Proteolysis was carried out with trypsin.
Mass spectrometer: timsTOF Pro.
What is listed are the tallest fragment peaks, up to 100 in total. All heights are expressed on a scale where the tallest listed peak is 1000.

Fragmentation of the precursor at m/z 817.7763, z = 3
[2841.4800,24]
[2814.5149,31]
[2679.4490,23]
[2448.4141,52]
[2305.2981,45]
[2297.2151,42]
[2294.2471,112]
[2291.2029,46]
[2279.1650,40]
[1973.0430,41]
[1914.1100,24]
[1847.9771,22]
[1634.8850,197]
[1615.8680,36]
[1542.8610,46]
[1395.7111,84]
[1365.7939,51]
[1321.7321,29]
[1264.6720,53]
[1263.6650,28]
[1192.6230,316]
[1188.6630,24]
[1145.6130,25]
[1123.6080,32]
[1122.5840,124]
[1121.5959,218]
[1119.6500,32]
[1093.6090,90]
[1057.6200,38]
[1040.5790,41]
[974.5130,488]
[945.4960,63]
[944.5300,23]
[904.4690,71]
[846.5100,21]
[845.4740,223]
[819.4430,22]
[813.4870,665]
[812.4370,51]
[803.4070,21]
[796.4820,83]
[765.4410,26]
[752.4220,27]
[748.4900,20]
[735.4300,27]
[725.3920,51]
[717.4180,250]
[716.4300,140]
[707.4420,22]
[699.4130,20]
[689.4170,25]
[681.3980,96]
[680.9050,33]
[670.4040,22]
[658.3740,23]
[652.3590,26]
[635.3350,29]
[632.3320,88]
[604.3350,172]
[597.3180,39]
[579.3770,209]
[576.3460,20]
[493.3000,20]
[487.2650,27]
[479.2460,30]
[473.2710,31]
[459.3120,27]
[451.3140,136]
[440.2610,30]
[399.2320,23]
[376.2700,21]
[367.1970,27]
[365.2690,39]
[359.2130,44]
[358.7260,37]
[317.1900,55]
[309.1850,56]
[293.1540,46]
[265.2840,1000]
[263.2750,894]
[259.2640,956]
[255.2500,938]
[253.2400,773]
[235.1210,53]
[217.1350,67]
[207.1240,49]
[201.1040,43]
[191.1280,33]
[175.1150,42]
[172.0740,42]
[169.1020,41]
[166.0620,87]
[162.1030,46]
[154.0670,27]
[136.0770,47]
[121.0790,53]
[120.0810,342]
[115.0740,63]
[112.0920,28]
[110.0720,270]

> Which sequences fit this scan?
[TMTpro]-GNQLQEFAAMLMPHQK[TMTpro] [99%]

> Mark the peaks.
y1 451.3140 | y2 579.3770 | y3 716.4300 | y3++ 358.7260 | y4 813.4870 | y5 944.5300 | y6 1057.6200 | y7 1188.6630 | y13 1847.9771 | b3 604.3350 | b4 717.4180 | b5 845.4740 | b6 974.5130 | b7 1121.5959 | b8 1192.6230 | b9 1263.6650 | y6-NH3 1040.5790 | b4-H2O 699.4130 | a3 576.3460 | H immonium 110.0720 | F immonium 120.0810

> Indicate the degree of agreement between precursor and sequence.
Using the theoretical m/z of 817.7759, one obtains an error of +0.5 ppm.

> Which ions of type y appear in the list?
y1, y2, y3, y4, y5, y6, y7 and y13.

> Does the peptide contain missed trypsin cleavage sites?
Missed cleavages: none.